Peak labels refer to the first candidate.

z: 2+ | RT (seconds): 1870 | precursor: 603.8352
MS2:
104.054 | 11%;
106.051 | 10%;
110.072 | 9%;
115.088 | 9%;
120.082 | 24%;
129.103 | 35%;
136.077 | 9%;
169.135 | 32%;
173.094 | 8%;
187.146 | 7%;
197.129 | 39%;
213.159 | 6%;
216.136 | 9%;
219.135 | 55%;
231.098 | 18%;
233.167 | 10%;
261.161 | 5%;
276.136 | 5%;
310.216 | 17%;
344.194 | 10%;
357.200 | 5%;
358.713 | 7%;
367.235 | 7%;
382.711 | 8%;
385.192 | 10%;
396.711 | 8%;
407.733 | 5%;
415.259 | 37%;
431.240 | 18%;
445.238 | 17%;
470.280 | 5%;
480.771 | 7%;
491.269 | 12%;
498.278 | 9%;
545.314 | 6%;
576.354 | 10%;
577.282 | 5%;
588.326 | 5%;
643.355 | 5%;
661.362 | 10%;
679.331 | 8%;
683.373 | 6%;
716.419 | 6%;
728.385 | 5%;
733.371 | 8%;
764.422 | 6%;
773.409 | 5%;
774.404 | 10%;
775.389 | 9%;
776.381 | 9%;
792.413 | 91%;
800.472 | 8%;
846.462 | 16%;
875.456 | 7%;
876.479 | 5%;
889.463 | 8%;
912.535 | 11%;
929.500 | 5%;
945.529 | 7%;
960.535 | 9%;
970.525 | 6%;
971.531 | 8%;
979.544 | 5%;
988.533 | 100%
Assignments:
y1 106.051
y2 219.135
y4 415.259
y7 716.419
b2 216.136
b3 344.194
b4 491.269
b6 661.362
b7 792.413
b7^2+ 396.711
b8 889.463
b8^2+ 445.238
b9 988.533
b6-H2O 643.355
b7-H2O 774.404
b7-NH3 775.389
b9-H2O 970.525
a7 764.422
a9 960.535
int(PV-CO) 169.135
int(PV) 197.129
int(VI) 213.159
int(FI-CO) 233.167
int(FI) 261.161
int(QF) 276.136
int(PVI) 310.216
int(GMPV) 385.192
immonium M 104.054
immonium F 120.082
Suggested sequence: SKQFIGMPVIS, 0.99
Calculated mass: 1205.6478 Da
Explained intensity: 65%
Cleavages seen: 8 of 10
Cleavage: one end was not made by the enzyme
Order not fixed by the main ion series: S1-K2, I5-G6

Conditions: The sample under study is from Desulfofundulus sp. TPOSR. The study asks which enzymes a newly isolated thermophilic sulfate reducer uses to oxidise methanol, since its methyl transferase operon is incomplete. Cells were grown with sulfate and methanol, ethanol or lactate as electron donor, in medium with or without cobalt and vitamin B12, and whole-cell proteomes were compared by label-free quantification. Protease for the digest: trypsin. MS2 spectra: HCD, acquired on Orbitrap Exploris 480.